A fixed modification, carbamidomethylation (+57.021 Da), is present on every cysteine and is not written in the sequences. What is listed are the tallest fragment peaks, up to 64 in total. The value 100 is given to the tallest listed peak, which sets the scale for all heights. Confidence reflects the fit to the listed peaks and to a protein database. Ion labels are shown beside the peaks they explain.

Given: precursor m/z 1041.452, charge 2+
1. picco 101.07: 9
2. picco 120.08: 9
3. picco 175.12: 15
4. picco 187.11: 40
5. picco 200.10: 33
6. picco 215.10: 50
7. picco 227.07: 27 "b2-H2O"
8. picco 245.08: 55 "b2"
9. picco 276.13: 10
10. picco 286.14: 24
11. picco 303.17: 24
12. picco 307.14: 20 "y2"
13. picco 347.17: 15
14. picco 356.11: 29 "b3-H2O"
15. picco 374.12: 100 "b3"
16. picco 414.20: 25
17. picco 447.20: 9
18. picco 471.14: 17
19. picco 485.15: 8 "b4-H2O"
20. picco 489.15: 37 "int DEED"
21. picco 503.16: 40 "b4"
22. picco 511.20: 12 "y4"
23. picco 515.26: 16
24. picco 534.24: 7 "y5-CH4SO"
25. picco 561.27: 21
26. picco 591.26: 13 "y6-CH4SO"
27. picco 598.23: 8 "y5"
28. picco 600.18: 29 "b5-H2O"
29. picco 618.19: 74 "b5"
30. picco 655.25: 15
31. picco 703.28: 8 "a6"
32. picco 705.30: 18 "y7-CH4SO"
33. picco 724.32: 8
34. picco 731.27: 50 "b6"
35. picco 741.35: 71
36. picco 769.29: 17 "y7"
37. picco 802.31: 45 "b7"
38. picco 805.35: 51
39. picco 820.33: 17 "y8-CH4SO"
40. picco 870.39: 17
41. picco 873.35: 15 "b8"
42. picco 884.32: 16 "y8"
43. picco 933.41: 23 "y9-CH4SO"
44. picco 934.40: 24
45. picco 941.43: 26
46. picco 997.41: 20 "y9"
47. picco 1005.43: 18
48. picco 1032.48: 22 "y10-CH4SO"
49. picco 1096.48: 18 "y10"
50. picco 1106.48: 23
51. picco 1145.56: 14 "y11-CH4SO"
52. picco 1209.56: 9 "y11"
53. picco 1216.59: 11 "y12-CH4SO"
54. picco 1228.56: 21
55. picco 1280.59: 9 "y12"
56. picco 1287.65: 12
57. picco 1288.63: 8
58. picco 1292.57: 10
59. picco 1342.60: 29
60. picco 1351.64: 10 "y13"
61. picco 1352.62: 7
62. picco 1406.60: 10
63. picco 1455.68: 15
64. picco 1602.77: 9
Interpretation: [+42.0106]-SDEEDIAALVIDNGSGM[+15.9949]CK
Reliability: 0.99
Competing matches: none found
PTMs: acetylation on the N-terminus and oxidation on M17; Chemical formula: C83H136N22O36S2; Monoisotopic mass: 2080.8929 Da; Explained intensity: 53%; Backbone bonds with an ion: 14 of 18; Order not shown by the fragments: S1-D2, N13-G14, G16-M17, C18-K19

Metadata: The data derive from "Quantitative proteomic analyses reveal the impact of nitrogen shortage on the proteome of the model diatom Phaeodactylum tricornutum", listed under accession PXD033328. Sampled organism(s): Phaeodactylum tricornutum. Sample conditions: strain: Pt1 CCMP2561; material: cells; time: 7 days. Protease for the digest: trypsin. Fragmentation by HCD; spectra measured on Q Exactive HF.